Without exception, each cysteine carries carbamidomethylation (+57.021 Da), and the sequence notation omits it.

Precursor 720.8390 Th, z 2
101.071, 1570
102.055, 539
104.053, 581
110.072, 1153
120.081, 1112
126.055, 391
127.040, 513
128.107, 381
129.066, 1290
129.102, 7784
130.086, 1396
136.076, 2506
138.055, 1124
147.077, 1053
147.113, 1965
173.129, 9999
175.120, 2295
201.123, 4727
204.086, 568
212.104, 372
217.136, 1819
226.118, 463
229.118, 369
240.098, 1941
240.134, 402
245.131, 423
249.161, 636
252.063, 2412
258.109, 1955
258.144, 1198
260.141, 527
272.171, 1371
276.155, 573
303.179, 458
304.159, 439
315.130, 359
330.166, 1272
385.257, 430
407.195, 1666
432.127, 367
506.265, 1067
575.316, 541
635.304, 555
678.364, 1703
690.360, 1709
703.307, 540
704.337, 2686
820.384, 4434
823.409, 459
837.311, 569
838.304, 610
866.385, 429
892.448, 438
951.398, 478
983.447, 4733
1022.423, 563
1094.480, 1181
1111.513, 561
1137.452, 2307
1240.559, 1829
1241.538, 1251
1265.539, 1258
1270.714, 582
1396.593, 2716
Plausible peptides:
1. TVEQYGQEVMEK	secure, 99%
Modified residues: none; Share of listed intensity explained: 59%; Cleavages seen: 9 of 11; Organism: Nematostella vectensis; Observed mass: 1439.663 Da
Marked peaks:
101.071, 1570 imm Q
102.055, 539 imm E
104.053, 581 imm M
110.072, 1153 ?
120.081, 1112 ?
126.055, 391 ?
127.040, 513 ?
128.107, 381 ?
129.066, 1290 ?
129.102, 7784 y_1-H2O
130.086, 1396 y_1-NH3
136.076, 2506 imm Y
138.055, 1124 ?
147.077, 1053 ?
147.113, 1965 y_1
173.129, 9999 a_2
175.120, 2295 ?
201.123, 4727 b_2
204.086, 568 ?
212.104, 372 ?
217.136, 1819 ?
226.118, 463 ?
229.118, 369 internal-VE
240.098, 1941 internal-EQ-H2O
240.134, 402 ?
245.131, 423 ?
249.161, 636 ?
252.063, 2412 ?
258.109, 1955 internal-EQ
258.144, 1198 y_2-H2O
260.141, 527 ?
272.171, 1371 ?
276.155, 573 y_2
303.179, 458 ?
304.159, 439 ?
315.130, 359 internal-GQE
330.166, 1272 b_3
385.257, 430 ?
407.195, 1666 y_3
432.127, 367 ?
506.265, 1067 y_4
575.316, 541 ?
635.304, 555 y_5
678.364, 1703 ?
690.360, 1709 ?
703.307, 540 ?
704.337, 2686 ?
820.384, 4434 y_7
823.409, 459 ?
837.311, 569 ?
838.304, 610 ?
866.385, 429 ?
892.448, 438 ?
951.398, 478 ?
983.447, 4733 y_8
1022.423, 563 ?
1094.480, 1181 y_9-NH3
1111.513, 561 y_9
1137.452, 2307 ?
1240.559, 1829 y_10
1241.538, 1251 ?
1265.539, 1258 ?
1270.714, 582 ?
1396.593, 2716 ?

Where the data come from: The sample was taken from Nematostella vectensis. Proteolytic enzyme: trypsin. The instrument in this experiment was Q Exactive. The peak lists were processed by MaxQuant, which moves fragments of known charge to their 1+ m/z.